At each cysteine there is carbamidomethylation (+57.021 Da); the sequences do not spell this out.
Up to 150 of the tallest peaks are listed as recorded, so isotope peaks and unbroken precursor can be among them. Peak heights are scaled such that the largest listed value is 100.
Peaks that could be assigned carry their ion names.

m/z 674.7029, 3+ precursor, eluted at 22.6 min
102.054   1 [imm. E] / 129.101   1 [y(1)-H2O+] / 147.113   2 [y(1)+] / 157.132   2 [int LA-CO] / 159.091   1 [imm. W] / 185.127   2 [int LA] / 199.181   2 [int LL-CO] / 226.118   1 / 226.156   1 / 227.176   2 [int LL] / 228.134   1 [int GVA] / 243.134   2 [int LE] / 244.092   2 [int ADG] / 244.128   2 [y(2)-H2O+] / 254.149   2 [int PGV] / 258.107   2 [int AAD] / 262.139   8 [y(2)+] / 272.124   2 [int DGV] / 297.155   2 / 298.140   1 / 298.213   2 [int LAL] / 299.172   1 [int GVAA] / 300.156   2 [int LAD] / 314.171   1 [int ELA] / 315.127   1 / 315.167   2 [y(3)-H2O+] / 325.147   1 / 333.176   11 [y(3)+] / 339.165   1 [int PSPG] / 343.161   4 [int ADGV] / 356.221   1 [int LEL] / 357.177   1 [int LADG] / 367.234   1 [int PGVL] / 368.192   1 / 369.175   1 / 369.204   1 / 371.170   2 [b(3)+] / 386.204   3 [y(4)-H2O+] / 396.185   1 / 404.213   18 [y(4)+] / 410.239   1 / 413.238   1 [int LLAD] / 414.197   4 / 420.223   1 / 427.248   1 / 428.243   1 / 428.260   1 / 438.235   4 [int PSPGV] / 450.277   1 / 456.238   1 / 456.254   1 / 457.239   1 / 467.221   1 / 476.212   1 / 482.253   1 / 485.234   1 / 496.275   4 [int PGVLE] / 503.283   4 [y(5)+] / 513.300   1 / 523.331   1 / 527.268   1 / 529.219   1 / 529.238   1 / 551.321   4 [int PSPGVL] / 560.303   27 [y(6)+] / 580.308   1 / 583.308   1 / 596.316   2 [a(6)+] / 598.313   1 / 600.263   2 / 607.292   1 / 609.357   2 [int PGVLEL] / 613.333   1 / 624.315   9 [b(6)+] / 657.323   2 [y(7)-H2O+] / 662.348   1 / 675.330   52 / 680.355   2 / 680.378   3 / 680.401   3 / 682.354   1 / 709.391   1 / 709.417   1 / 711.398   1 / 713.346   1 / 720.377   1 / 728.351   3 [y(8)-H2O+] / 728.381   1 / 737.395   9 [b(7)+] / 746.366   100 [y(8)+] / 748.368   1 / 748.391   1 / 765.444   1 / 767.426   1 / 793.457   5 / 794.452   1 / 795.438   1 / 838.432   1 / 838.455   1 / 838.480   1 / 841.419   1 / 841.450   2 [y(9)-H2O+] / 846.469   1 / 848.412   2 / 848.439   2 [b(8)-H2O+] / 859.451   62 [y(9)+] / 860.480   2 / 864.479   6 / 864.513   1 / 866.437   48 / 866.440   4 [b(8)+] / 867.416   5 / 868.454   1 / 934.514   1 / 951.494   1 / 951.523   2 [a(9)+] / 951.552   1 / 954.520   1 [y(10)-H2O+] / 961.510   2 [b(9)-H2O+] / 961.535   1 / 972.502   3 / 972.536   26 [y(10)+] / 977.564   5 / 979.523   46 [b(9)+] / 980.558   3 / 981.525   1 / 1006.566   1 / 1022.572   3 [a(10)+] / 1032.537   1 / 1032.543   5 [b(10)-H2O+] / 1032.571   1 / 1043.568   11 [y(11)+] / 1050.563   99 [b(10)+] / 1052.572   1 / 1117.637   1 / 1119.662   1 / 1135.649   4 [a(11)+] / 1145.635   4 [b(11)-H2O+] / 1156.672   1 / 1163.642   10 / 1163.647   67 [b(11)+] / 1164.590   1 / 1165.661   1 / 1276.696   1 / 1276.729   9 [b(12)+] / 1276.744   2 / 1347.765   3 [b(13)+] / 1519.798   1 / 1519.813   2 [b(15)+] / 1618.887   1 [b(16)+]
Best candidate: WPSPGVLELALLADGVAADK [confident, 98%]
Modified residues: none
Chemical formula: C93H148N22O28
Precursor mass error: +1.7 ppm
Bond coverage: 15 of 19
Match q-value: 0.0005
Neutral mass: 2021.087 Da

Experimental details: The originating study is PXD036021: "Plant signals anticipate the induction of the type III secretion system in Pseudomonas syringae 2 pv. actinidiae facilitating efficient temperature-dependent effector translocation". In terms of species, the sample is from Pseudomonas syringae. Culture supernatants concentrated (3 kDa), acetone precipitated, solubilized in urea/thiourea/CHAPS, trypsin digested; micro-LC C18, TripleTOF 5600+, DDA and DIA (SWATH) label-free. For digestion, trypsin was used. Data acquired on TripleTOF 5600.